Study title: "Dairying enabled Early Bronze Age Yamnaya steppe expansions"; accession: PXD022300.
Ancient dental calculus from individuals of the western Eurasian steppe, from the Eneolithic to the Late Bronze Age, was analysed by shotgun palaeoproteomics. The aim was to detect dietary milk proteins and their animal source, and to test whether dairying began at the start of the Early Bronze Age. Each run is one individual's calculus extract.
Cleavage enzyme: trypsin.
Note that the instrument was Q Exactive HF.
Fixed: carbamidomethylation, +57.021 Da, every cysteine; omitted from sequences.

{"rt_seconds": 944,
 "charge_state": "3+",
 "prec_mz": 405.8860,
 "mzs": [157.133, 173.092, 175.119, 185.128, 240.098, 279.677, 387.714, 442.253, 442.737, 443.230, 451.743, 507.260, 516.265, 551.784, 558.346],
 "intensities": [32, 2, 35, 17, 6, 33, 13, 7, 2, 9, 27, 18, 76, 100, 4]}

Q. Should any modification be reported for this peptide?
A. No modifications to list.

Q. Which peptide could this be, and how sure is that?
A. LAEQTDVAGRR - 0.99

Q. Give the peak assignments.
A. 157.133: a2, 175.119: y1, 185.128: b2, 279.677: y5++, 387.714: y7++, 442.253: y4-NH3, 442.737: y8-H2O++, 443.230: y8-NH3++, 451.743: y8++, 507.260: y9-H2O++, 516.265: y9++, 551.784: y10++, 558.346: y5